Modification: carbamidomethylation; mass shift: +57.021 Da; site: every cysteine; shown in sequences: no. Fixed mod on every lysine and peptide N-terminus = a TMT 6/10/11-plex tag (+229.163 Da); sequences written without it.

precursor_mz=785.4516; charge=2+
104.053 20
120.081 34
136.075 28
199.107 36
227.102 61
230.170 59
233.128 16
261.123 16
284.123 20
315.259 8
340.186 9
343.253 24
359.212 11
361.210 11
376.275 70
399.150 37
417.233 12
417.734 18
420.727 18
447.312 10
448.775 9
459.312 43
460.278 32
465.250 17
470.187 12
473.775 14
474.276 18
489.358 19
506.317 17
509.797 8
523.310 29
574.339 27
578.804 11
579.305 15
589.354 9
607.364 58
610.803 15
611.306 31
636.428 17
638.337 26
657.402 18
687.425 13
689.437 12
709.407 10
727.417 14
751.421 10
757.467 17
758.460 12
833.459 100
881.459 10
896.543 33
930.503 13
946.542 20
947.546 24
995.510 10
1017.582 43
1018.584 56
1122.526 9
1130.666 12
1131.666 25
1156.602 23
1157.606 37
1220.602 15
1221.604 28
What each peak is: 376.275 -> y_1; 447.312 -> y_2; 689.437 -> y_4; 359.212 -> b_1; 881.459 -> b_5; 120.081 -> imm(F); 230.170 -> tag ion
ID: EFFIDLEAK, probable, 90%
Chemical formula: C69[13C]8H118N12[15N]2O20; Calculated monoisotopic mass: 1568.8856 Da; Error: +1.9 ppm; Explained intensity: 14%; Backbone bonds with an ion: 4 of 8; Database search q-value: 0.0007; Order not fixed by the main ion series: F2-D5, L6-E7

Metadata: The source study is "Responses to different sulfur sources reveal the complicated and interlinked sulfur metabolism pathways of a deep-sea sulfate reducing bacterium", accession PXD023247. Organism of origin: Oceanidesulfovibrio marinus. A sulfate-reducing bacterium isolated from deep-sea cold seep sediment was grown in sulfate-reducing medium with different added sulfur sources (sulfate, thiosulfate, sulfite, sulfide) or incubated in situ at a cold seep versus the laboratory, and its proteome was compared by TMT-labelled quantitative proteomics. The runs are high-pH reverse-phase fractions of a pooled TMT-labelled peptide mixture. The protease used was trypsin. Precursors were fragmented using HCD; instrument: Q Exactive Plus.